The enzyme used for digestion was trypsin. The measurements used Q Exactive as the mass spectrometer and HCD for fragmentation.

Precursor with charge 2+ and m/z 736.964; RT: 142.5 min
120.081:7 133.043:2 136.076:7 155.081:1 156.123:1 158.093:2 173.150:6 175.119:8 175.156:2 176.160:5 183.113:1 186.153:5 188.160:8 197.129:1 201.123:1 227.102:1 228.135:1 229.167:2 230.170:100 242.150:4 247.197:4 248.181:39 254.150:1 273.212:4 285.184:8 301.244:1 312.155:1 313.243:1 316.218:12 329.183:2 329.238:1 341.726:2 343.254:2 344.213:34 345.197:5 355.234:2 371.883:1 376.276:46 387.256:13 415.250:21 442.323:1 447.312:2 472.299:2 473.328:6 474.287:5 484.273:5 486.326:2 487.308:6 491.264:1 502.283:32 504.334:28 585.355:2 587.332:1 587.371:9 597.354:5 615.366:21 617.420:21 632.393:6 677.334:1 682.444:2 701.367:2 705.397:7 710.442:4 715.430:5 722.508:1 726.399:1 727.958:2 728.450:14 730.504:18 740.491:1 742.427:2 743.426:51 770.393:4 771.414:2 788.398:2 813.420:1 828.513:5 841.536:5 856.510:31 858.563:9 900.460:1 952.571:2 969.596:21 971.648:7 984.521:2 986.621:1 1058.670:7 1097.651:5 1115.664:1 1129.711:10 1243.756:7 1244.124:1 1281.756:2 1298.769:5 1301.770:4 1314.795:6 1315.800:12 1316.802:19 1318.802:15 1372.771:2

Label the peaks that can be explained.
  183.113 internal-SL-18
  201.123 internal-SL
  230.170 cleaved tag
  242.150 internal-LQ
  316.218 a1
  329.183 internal-SLQ
  344.213 b1
  355.234 internal-LQL
  376.276 y1
  387.256 a2
  415.250 b2
  474.287 a3
  484.273 b3-18
  486.326 y6^2+
  487.308 y2-17
  502.283 b3
  504.334 y2
  587.371 a4
  597.354 b4-18
  615.366 b4
  617.420 y3
  715.430 a5
  726.399 b5-17
  727.958 prec-18^2+
  728.450 prec-17^2+
  730.504 y4
  743.426 b5
  828.513 a6
  841.536 y5-17
  856.510 b6
  858.563 y5
  952.571 b7-17
  969.596 b7
  971.648 y6
  1058.670 y7
  1097.651 b8
  1129.711 y8

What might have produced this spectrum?
[TMT6plex]-NASLQLLQK[TMT6plex]
Posterior probability: 99%

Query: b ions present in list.
b1, b2, b3, b4, b5, b6, b7 and b8.